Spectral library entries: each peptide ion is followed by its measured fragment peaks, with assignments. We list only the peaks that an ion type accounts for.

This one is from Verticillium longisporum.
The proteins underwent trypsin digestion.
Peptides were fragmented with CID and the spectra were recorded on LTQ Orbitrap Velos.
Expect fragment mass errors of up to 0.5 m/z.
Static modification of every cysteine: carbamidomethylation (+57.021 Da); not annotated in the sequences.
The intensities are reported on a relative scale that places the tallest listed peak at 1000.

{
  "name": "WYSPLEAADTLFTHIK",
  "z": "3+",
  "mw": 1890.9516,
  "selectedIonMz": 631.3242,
  "peak_mz": [259.98, 350.03, 437.21, 623.50, 645.32, 680.02, 728.46, 763.12, 771.89, 853.71, 974.45],
  "rel": [113, 221, 69, 48, 62, 78, 251, 93, 1000, 458, 55],
  "assignment": ["y2", "b2", "b3", "y11²⁺", "y5", "y12²⁺", "y13²⁺", "y14-H2O²⁺", "y14²⁺", "y15²⁺", "y8"]
}
Est. probability: 0.99

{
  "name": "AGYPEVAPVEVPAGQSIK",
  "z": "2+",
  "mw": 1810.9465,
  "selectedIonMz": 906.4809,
  "peak_mz": [518.41, 617.22, 618.26, 660.41, 688.30, 689.40, 700.39, 701.49, 761.10, 799.56, 842.62, 866.39, 884.24, 885.41, 1112.64, 1113.65, 1124.59, 1125.67, 1195.65, 1196.72],
  "rel": [36, 171, 46, 83, 517, 73, 343, 58, 520, 112, 111, 36, 68, 46, 192, 88, 1000, 441, 296, 102],
  "assignment": ["b5", "b6", "b6 M+1", "a7", "b7", "b7 M+1", "y7", "y7 M+1", "y15²⁺", "y8", "y16²⁺", "b9-H2O", "b9", "b9 M+1", "b11", "b11 M+1", "y11", "y11 M+1", "y12", "y12 M+1"]
}
Est. probability: 0.99